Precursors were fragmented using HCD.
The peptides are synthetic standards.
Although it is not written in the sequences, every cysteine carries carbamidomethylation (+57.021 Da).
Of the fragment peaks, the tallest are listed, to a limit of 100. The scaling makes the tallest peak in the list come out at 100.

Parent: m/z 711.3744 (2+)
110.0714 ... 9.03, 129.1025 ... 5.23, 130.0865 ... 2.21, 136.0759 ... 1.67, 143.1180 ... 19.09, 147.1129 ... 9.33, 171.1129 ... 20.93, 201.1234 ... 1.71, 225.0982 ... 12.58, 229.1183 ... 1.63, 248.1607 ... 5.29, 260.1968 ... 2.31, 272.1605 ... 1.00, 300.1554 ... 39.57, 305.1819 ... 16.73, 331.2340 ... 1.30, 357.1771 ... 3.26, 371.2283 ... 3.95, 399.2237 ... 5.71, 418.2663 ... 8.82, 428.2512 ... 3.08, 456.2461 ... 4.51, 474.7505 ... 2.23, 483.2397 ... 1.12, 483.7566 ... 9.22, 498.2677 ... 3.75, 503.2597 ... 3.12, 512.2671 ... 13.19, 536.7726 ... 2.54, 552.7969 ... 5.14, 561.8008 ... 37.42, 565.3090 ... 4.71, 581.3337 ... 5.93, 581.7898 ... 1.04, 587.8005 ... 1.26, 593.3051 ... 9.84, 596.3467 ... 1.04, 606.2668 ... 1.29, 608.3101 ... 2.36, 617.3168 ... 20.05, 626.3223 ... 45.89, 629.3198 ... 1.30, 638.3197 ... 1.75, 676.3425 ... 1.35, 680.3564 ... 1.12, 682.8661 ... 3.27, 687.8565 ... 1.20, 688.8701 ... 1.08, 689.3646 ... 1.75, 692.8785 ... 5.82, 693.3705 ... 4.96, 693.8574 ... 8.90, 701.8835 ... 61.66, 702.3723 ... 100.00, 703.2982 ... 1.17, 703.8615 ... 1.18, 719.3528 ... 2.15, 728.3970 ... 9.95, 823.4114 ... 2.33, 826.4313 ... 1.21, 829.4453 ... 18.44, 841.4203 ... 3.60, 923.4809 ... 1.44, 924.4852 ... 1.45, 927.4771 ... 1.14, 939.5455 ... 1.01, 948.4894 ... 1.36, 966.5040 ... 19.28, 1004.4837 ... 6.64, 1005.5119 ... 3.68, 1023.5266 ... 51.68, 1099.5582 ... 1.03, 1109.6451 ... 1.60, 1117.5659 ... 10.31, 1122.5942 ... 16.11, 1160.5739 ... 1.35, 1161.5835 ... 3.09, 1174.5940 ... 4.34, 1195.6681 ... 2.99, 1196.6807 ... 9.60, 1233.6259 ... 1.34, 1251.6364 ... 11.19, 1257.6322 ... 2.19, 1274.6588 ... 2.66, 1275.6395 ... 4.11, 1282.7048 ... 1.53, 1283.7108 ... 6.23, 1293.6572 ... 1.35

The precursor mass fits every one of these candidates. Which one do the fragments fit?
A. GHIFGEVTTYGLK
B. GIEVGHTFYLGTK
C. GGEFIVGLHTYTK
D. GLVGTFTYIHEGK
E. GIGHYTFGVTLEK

Best fit: B
Count of matched b and y ions: 9 for A, 28 for B, 8 for C, 8 for D and 7 for E.

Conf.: 99%
Assigned peaks: 110.0714 imm H, 129.1025 y1-H2O, 130.0865 y1-NH3, 136.0759 imm Y, 143.1180 a2, 147.1129 y1, 171.1129 b2, 201.1234 int EV-CO, 229.1183 int EV, 248.1607 y2, 272.1605 a3, 300.1554 b3, 305.1819 y3, 371.2283 a4, 399.2237 b4, 418.2663 y4, 428.2512 a5, 456.2461 b5, 474.7505 y8-H2O(2+), 483.7566 y8(2+), 503.2597 y9-H2O(2+), 512.2671 y9(2+), 552.7969 y10-H2O(2+), 561.8008 y10(2+), 565.3090 a6, 581.3337 y5, 587.8005 b11(2+), 593.3051 b6, 617.3168 y11-H2O(2+), 626.3223 y11(2+), 629.3198 b12-H2O(2+), 638.3197 b12(2+), 676.3425 b7-H2O, 682.8661 y12(2+), 702.3723 prec-H2O(2+), 728.3970 y6, 823.4114 b8-H2O, 829.4453 y7, 841.4203 b8, 948.4894 y8-H2O, 966.5040 y8, 1004.4837 b9, 1005.5119 y9-H2O, 1023.5266 y9, 1099.5582 b10-H2O, 1117.5659 b10, 1122.5942 y10, 1174.5940 b11, 1233.6259 y11-H2O, 1251.6364 y11, 1257.6322 b12-H2O, 1275.6395 b12